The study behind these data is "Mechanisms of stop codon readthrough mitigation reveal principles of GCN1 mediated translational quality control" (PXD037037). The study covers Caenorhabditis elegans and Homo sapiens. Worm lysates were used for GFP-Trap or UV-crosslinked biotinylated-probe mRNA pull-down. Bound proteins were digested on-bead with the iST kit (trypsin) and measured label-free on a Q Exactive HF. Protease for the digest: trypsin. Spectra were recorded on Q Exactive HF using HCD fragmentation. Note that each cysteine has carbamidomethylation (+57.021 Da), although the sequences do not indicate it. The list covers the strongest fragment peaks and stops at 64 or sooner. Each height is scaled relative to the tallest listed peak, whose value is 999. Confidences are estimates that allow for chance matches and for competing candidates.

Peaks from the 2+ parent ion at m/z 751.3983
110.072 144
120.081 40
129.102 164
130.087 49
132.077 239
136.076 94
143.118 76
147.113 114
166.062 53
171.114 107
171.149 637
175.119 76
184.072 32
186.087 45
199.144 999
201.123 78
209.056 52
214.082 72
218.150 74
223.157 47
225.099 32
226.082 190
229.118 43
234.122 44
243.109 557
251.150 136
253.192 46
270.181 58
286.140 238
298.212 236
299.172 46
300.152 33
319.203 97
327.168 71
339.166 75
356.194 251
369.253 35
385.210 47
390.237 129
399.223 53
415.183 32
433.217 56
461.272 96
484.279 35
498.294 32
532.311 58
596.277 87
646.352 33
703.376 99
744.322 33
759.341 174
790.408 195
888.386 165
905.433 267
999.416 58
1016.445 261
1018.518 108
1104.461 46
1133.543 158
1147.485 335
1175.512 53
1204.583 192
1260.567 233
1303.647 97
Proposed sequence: VVVADLDSGNAAATAK
ID confidence: 0.99
Modifications: none | Molecular formula: C63H108N18O24 | Mass error: +2.4 ppm | Intensity explained: 53% | Protein's organism: Caenorhabditis elegans | Observed mass: 1500.782 Da | Order not shown by the fragments: A13-T14
Ion assignments: {"y1": 147.113, "y2": 218.150, "y4": 390.237, "y5": 461.272, "y6": 532.311, "y7": 646.352, "y8": 703.376, "y9": 790.408, "y10": 905.433, "y11": 1018.518, "y12": 1133.543, "y13": 1204.583, "y14": 1303.647, "b2": 199.144, "b3": 298.212, "b4": 369.253, "b5": 484.279, "y1-H2O": 129.102, "y1-NH3": 130.087, "y2-NH3": 201.123, "a2": 171.149, "int. VA-CO": 143.118, "int. VA": 171.114, "int. NA": 186.087, "int. DL": 229.118, "int. VVA": 270.181, "int. VAD": 286.140, "int. VVAD": 385.210, "int. VADL": 399.223, "int. ADLD": 415.183}
Apparently also in the isolation window: NQLMQEYYNSGR/2 at m/z 751.84, with y1 175.119, b2 243.109, b3 356.194, y4 433.217, y5 596.277, y6 759.341, y7 888.386, y8 1016.445, y9 1147.485, y10 1260.567